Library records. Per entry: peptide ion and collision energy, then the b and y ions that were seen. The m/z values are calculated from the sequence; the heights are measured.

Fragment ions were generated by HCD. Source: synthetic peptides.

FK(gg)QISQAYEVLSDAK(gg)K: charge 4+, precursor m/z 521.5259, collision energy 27
(147.113 1200) (y1)
(331.677 500) (y5 2+)
(359.698 1600) (b5 2+)
(388.219 1000) (y6 2+)
(389.251 1100) (y2)
(389.540 500) (y9 3+)
(390.214 900) (b2)
(423.727 700) (b6 2+)
(437.753 600) (y7 2+)
(459.246 1200) (b7 2+)
(460.288 1801) (y3)
(502.275 1000) (y8 2+)
(518.272 3101) (b3)
(575.315 3201) (y4)
(583.806 700) (y9 2+)
(605.299 2400) (b9 2+)
(631.356 3101) (b4)
(646.330 400) (b15 3+)
(662.347 10000) (y5)
(683.354 600) (y11 2+)
(718.388 2000) (b5)
(775.431 5698) (y6)
(846.447 1500) (b6)
(847.441 600) (y14 2+)
(874.499 2900) (y7)
(917.484 1899) (b7)
(1003.542 1200) (y8)

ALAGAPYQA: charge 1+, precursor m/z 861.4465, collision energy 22
(218.114 400) (y2)
(384.224 700) (b5)
(478.230 10000) (y4)
(481.277 300) (b6)
(549.267 500) (y5)
(606.288 800) (y6)
(644.340 800) (b7)
(677.325 900) (y7)
(772.399 1500) (b8)

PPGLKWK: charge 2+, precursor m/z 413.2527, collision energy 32
(147.113 1700) (y1)
(195.113 300) (b2)
(252.134 300) (b3)
(333.192 2500) (y2)
(340.200 200) (b6 2+)
(364.726 8501) (y6 2+)
(461.287 1200) (y3)
(493.313 1600) (b5)
(574.371 600) (y4)
(631.393 3501) (y5)
(679.393 200) (b6)
(728.445 10000) (y6)